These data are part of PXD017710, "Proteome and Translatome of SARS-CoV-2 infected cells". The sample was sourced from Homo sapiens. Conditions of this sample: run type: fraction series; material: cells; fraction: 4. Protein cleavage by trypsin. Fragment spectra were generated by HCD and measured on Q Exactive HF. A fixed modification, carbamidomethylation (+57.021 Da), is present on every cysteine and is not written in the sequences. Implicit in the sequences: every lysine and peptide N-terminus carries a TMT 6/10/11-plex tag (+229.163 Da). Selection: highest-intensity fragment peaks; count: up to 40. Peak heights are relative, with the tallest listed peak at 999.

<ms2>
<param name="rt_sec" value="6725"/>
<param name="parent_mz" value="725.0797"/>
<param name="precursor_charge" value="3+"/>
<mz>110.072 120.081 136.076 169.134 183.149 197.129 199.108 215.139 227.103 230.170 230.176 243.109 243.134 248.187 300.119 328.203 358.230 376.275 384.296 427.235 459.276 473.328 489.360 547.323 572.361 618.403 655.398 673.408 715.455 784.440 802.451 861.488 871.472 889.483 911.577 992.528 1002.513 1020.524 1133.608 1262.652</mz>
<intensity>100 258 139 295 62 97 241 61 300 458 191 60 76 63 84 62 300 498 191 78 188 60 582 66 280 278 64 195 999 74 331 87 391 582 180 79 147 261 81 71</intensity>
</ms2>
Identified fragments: 376.275 -> y1 | 489.360 -> y2 | 618.403 -> y3 | 715.455 -> y4 | 911.577 -> y6 | 358.230 -> b1 | 459.276 -> b2 | 572.361 -> b3 | 673.408 -> b4 | 802.451 -> b5 | 889.483 -> b6 | 1020.524 -> b7 | 1133.608 -> b8 | 1262.652 -> b9 | 655.398 -> b4-H2O | 784.440 -> b5-H2O | 871.472 -> b6-H2O | 1002.513 -> b7-H2O | 861.488 -> a6 | 992.528 -> a7 | 169.134 -> internal PV-CO | 197.129 -> internal PV | 199.108 -> internal EP-CO | 215.139 -> internal TL | 227.103 -> internal EP | 243.134 -> internal LE | 230.170 -> tag ion
Top candidate: QTLTESMLEPVPELK (99%)
Formula: C91[13C]8H167N19[15N]2O30S | Monoisotopic mass: 2172.2118 Da | Error: +2.5 ppm | Explained intensity: 84% | Bond coverage: 13 of 14 | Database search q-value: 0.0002 | Source protein: Ubiquitin conjugation factor E4 B (UBE4B, O95155) | Residues: 1273-1287 | Organism: Homo sapiens | Residues whose order the peaks leave open: P10-V11